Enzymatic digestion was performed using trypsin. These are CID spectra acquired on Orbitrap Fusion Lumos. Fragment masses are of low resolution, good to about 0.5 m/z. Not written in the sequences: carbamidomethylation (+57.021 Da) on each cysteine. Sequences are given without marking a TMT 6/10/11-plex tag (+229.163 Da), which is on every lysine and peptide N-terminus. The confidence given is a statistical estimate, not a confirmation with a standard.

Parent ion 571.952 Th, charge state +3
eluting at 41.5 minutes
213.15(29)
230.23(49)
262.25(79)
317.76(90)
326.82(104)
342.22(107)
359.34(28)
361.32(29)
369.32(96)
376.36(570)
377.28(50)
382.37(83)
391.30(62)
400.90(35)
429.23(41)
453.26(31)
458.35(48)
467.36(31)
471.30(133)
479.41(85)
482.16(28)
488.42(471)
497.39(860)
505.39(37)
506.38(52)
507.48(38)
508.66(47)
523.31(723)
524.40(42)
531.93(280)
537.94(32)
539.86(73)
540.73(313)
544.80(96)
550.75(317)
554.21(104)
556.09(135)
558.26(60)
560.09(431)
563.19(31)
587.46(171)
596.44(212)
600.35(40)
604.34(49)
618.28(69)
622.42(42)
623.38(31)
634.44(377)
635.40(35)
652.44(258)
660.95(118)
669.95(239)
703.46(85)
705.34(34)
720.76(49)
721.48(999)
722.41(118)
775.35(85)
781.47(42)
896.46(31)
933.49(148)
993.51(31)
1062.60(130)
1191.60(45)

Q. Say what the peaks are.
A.
y2^2 262.25
b3^2 or y3-H2O^2 317.76
y3^2 326.82
y1 376.36
y1 M+1 377.28
y4^2 391.30
b5-H2O^2 400.90
b6-H2O^2 458.35
b6^2 467.36
b2-H2O or y6-H2O^2 488.42
y6^2 497.39
y2-H2O 505.39
y2 523.31
y2 M+1 524.40
b7^2 or y7-H2O^2 531.93
y7^2 540.73
b8-H2O^2 587.46
b3 634.44
y3 652.44
b9-H2O^2 660.95
b4-H2O 703.46
b4 721.48
b4 M+1 722.41
y4 781.47
y5 896.46
b6 933.49
y6 993.51
b7 1062.60
b8 1191.60

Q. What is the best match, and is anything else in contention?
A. EFQSPDEEM[Oxidation]K (99%)